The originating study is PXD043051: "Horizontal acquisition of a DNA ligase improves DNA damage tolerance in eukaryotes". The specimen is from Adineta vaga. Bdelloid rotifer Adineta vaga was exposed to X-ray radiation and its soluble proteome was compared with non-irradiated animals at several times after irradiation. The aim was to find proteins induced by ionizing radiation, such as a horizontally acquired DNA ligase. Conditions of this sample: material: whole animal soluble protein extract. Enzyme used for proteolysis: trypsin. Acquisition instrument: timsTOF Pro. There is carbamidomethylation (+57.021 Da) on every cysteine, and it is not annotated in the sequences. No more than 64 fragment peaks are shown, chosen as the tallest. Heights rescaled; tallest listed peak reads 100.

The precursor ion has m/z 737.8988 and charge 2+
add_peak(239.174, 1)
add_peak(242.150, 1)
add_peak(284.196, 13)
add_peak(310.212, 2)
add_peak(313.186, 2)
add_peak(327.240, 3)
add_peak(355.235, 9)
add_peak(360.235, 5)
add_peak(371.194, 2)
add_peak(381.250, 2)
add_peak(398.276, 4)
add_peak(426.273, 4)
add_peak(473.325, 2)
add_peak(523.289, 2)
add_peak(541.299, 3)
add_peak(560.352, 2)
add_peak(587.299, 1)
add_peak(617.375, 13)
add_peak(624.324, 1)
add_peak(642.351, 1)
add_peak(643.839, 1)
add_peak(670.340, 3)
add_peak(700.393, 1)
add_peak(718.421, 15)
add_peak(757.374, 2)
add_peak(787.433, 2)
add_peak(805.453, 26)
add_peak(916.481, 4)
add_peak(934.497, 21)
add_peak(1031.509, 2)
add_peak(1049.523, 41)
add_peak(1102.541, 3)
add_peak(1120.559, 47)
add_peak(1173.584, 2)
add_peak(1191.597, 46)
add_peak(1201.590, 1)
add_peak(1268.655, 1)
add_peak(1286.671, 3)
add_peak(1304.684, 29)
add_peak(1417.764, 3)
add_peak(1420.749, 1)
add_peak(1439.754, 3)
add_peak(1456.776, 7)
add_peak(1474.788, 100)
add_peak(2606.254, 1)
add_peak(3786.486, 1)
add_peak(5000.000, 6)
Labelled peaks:
b3	284.196
a4	327.240
b4	355.235
y3	360.235
internal-LAAD	371.194
a5	398.276
b5	426.273
b6-18	523.289
b6	541.299
y5	560.352
y12-18^2	587.299
y6	617.375
y13-18^2	643.839
b7	670.340
y7	718.421
b8	757.374
y8	805.453
y9-18	916.481
y9	934.497
y10-18	1031.509
y10	1049.523
y11-18	1102.541
y11	1120.559
y12-18	1173.584
y12	1191.597
y13-18	1286.671
y13	1304.684
y14	1417.764
prec	1474.788
First choice: GLLAADESTGSIGKR (99%)
Precursor error: +2.9 ppm | Explained intensity: 92% | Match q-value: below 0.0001 | Observed mass: 1473.783 Da | Residues whose order the peaks leave open: S11-I12, G13-R15